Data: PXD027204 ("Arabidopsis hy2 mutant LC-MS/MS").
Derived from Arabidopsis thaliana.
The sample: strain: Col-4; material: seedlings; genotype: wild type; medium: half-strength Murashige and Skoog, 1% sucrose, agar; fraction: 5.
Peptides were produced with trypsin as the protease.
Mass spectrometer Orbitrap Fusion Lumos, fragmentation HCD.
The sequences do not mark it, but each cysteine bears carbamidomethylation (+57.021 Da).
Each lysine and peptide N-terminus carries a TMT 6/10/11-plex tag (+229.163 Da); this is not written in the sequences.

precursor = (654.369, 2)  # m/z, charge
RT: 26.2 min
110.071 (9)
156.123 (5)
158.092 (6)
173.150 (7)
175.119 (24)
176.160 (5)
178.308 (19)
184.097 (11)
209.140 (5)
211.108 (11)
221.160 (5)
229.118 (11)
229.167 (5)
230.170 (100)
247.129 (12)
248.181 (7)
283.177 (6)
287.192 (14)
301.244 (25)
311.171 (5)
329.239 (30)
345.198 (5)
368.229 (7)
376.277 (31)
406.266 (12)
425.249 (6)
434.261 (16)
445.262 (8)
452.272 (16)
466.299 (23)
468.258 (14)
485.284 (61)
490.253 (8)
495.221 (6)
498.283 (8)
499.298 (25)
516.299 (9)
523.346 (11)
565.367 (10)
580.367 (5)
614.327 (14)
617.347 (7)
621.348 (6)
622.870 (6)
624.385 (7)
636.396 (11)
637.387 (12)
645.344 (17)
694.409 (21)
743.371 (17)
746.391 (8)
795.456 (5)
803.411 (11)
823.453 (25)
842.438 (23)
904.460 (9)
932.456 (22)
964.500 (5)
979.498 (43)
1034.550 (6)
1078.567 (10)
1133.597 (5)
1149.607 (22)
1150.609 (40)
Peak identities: 110.071 imm. H, 158.092 y1-NH3, 175.119 y1, 230.170 intact tag, 301.244 a1, 311.171 internal-PGGV, 329.239 b1, 466.299 b2, 468.258 y5-NH3, 485.284 y5, 490.253 y9²⁺, 495.221 internal-HVEE, 565.367 b3, 614.327 y6, 694.409 b4, 743.371 y7, 795.456 a5, 823.453 b5, 842.438 y8, 979.498 y9, 1034.550 b8
Possible sequences:
1. VHVEEPGGVR, high, 99%
Modifications: only the fixed ones | Calculated monoisotopic mass: 1306.7196 Da